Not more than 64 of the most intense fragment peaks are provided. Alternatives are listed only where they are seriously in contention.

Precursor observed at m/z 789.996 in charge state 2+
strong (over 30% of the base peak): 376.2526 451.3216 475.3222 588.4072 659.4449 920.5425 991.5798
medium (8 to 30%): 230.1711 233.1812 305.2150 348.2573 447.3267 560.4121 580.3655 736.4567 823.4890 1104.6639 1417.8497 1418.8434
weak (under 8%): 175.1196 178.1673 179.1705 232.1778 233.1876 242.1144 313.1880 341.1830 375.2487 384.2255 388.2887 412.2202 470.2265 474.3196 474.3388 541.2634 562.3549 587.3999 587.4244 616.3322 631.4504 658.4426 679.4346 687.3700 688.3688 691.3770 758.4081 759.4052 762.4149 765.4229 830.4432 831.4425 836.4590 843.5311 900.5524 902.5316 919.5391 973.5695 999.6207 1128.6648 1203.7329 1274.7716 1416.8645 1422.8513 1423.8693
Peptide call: [+304.2071]-AVIAPSGVEK[+304.2071]
Assignment confidence: 99%
Mods: a TMTpro tag on the N-terminus and a TMTpro tag on K10 | Molecular formula: C59[13C]14H125N13[15N]4O20 | Bonds covered: 9 of 9 | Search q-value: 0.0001 | Protein match: NADH dehydrogenase [ubiquinone] 1 beta subcomplex subunit 11, mitochondrial (Ndufb11, O09111) | Position in protein: 34-43 | Protein's organism: Mus musculus | Observed mass: 1577.977 Da | Order not shown by the fragments: none
Ion assignments:
- y1, 451.3216
- y2, 580.3655
- y3, 679.4346
- y4, 736.4567
- y5, 823.4890
- y6, 920.5425
- y7, 991.5798
- y8, 1104.6639
- y9, 1203.7329
- b1, 376.2526
- b2, 475.3222
- b3, 588.4072
- b4, 659.4449
- b6, 843.5311
- b7, 900.5524
- b8, 999.6207
- b9, 1128.6648
- y2-H2O, 562.3549
- y6-H2O, 902.5316
- y7-H2O, 973.5695
- a1, 348.2573
- a2, 447.3267
- a3, 560.4121
- a4, 631.4504
- internal PSG, 242.1144
- internal PSGV, 341.1830
- internal PSGVE, 470.2265
- tag ion, 305.2150

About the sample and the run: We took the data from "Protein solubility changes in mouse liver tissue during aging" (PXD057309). Sample from Mus musculus. Digest: trypsin. Precursors were fragmented using HCD; instrument: Orbitrap Exploris 480.